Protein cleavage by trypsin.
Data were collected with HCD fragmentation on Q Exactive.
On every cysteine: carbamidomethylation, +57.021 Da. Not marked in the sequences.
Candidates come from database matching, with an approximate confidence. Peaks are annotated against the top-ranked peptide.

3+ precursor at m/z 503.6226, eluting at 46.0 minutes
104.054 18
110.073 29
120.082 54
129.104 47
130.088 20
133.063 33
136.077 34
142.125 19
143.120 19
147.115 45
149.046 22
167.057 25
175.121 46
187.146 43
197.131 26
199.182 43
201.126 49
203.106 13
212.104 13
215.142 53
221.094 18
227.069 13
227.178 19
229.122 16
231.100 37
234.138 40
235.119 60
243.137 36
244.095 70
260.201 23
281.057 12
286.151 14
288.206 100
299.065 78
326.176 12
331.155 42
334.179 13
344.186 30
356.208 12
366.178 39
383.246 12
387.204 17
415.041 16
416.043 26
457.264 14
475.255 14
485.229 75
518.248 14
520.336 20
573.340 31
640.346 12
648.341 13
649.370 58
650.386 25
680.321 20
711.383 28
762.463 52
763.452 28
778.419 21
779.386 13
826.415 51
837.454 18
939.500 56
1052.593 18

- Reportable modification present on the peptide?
  No, none to report.

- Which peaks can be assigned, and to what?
  - 110.073: Imm-H
- 129.104: y(1)-H2O
- 130.088: y(1)-NH3
- 147.115: y(1)
- 187.146: a(2)
- 197.131: b(2)-H2O
- 215.142: b(2)
- 326.176: b(3)-H2O
- 344.186: b(3)
- 383.246: y(3)
- 457.264: b(4)
- 640.346: y(5)
- 711.383: y(6)
- 826.415: y(7)
- 939.500: y(8)
- 1052.593: y(9)

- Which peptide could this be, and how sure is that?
  LTELILDAQEHVK
Match confidence: secure
Alternatives: none in contention

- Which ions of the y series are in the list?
  y1, y3, y5, y6, y7, y8 and y9.